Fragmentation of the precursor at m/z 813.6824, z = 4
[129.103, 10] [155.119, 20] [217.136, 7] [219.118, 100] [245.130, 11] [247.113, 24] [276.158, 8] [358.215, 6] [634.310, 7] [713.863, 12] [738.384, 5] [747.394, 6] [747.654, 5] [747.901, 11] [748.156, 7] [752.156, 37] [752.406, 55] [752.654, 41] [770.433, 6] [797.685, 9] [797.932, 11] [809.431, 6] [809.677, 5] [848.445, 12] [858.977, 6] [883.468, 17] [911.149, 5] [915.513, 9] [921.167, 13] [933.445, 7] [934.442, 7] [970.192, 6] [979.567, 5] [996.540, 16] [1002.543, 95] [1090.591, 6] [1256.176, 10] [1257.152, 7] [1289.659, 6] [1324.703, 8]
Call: M[+15.9949]VPFLHSDSTYKIKIHTFNKTLTQEEK [99%]
PTMs: oxidation on M1
Elemental formula: C147H231N37O44S
Theoretical neutral mass: 3250.6696 Da
Precursor error: +9.5 ppm
Share of listed intensity explained: 84%
Bonds covered: 15 of 26
From protein: tRNA (guanine(10)-N(2))-methyltransferase TRMT11 (TRMT11, Q7Z4G4)
Location: 98-124
Protein's organism: Homo sapiens
Peak labels: {"y2": 276.158, "y5": 634.310, "y6": 747.394, "y7": 848.445, "y9": 1090.591, "y12++": 738.384, "y14++": 858.977, "y15++": 915.513, "y16++": 979.567, "y19+++": 770.433, "y21++": 1256.176, "y22++": 1324.703, "y22+++": 883.468, "y23+++": 921.167, "y24+++": 970.192, "y25+++": 1002.543, "y25++++": 752.156, "b2": 247.113, "y1-H2O": 129.103, "a2": 219.118, "precursor-CH4SO++++": 797.685, "precursor-NH3++++": 809.431, "internal PF-CO": 217.136, "internal PF": 245.130, "internal PFL": 358.215, "y25++++ M+1": 752.406, "y25++++ M+2": 752.654, "precursor-CH4SO++++ M+1": 797.932, "precursor-NH3++++ M+1": 809.677}

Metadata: The sample was prepared from Homo sapiens. Protease used: trypsin. For these spectra the fragmentation method was HCD.